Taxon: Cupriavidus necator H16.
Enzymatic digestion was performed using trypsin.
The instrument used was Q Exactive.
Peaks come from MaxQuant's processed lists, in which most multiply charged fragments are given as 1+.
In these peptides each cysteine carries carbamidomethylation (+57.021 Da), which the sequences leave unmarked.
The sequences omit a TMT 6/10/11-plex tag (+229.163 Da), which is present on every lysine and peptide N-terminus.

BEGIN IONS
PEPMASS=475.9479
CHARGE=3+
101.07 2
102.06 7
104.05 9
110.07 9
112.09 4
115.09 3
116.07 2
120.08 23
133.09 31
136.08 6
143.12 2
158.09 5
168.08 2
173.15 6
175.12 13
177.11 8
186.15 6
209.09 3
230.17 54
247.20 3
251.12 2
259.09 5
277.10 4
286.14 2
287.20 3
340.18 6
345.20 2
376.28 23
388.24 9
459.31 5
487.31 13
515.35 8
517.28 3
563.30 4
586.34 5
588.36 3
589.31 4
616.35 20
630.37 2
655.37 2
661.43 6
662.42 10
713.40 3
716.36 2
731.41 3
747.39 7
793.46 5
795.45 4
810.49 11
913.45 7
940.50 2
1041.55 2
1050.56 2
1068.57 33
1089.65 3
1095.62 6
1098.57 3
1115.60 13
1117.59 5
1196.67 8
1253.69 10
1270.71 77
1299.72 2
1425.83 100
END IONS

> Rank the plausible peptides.
* TGVEMFRK (near certain)

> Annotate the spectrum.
{"102.06": "immonium E", "104.05": "immonium M", "112.09": "immonium R-NH3", "120.08": "immonium F", "230.17": "cleaved tag", "376.28": "y1", "388.24": "b2", "459.31": "a3", "487.31": "b3", "515.35": "y2-NH3", "588.36": "a4", "616.35": "b4", "662.42": "y3-NH3", "747.39": "b5", "793.46": "y4-NH3", "810.49": "y4", "1050.56": "b7", "1095.62": "y7", "1425.83": "p"}

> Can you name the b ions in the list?
b2, b3, b4, b5 and b7.

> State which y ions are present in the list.
y1, y4 and y7.

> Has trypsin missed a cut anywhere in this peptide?
Yes: after R7 (1 in all).

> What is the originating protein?
Elongation factor Tu (tuf1, Q0K5Z9), residues 259 to 266.